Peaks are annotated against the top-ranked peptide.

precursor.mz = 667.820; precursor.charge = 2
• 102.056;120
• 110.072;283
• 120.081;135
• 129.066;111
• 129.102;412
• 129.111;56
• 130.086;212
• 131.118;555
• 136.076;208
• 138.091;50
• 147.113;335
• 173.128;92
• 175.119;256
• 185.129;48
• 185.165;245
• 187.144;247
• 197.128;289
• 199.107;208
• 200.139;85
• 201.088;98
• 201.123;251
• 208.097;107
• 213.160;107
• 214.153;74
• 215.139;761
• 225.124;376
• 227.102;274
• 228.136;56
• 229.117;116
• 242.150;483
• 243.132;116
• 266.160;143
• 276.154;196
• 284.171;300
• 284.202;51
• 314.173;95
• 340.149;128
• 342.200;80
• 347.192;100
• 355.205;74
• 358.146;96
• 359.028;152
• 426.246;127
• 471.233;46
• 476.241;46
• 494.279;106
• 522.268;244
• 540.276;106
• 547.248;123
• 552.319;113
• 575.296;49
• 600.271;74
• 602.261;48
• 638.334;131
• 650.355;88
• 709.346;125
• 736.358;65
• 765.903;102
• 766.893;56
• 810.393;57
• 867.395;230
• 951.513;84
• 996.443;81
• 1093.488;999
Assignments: 102.056 imm E, 129.102 y1-H2O+, 130.086 y1-NH3+, 147.113 y1+, 214.153 a2+, 225.124 b2-NH3+, 242.150 b2+, 276.154 y2+, 358.146 PEM internal, 547.248 y9++, 600.271 PEMLE internal, 736.358 y6+, 867.395 y7+, 996.443 y8+, 1093.488 y9+
Top hit: IQPEMLESMEK, probability 99%
Modified residues: none
Elemental formula: C56H95N13O20S2
Monoisotopic mass: 1333.6258 Da
Bond coverage: 6 of 10
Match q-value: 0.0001
Protein match: HTH-type transcriptional repressor MdtR (mdtR, O32181)
Species: Bacillus subtilis
Stretches of unproven order: I1-Q2, L6-M9

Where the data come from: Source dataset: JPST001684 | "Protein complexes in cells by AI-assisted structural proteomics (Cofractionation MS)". This one is from Bacillus subtilis subsp. subtilis str. 168. Experimental condition: strain: 168. Peptides were generated by digestion with trypsin. What were the spectra measured on? Q Exactive.